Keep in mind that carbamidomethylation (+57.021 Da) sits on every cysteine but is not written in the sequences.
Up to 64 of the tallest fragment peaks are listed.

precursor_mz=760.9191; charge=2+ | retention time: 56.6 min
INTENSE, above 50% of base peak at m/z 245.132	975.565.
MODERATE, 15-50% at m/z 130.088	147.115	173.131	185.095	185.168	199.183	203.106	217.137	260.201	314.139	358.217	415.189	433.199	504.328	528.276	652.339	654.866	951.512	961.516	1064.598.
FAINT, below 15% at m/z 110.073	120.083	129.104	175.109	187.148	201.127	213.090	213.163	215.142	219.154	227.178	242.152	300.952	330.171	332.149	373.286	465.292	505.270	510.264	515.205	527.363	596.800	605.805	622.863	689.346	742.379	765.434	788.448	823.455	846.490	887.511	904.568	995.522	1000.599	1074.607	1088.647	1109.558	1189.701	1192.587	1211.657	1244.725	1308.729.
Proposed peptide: TTETLPLIFEQTK
Confidence in the match: 0.90
Not ruled out: nothing close
Modified residues: none
Formula: C69H113N15O23
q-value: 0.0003
Protein: Probable glycine dehydrogenase (decarboxylating) subunit 2 (gcvPB, A0A2X0QD22)
Residues: 2-14
Taxon: Brochothrix thermosphacta
Neutral mass: 1519.824 Da
Residues the ladder does not order: P6-I8, E10-T12
Peaks accounted for: immonium F (120.08), y1-H2O (129.10), y1-NH3 (130.09), y1 (147.12), a2 (175.11), b2-H2O (185.10), b2 (203.11), b3-H2O (314.14), b3 (332.15), y3-H2O (358.22), b4-H2O (415.19), b4 (433.20), y4 (505.27), b5-H2O (528.28), y5 (652.34), y8 (975.57), y9 (1088.65), y10 (1189.70)
Another precursor seems to contribute: IITHPNFNGNTLDNDIMLIK/3 at m/z 761.74, with b2 (227.18), y2 (260.20), y3 (373.29), b4 (465.29), y4 (504.33), b7 (823.46), y7 (846.49), y8 (961.52), y9 (1074.61)

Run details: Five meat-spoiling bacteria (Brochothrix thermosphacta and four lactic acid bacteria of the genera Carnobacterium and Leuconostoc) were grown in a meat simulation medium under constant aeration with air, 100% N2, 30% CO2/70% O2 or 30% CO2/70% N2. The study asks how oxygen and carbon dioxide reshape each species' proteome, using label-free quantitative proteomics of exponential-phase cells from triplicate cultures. The sample: material: bacterial cells; medium: meat simulation medium; time: exponential growth phase. The proteins underwent trypsin digestion. Instrument: Q Exactive HF-X (fragmentation by HCD).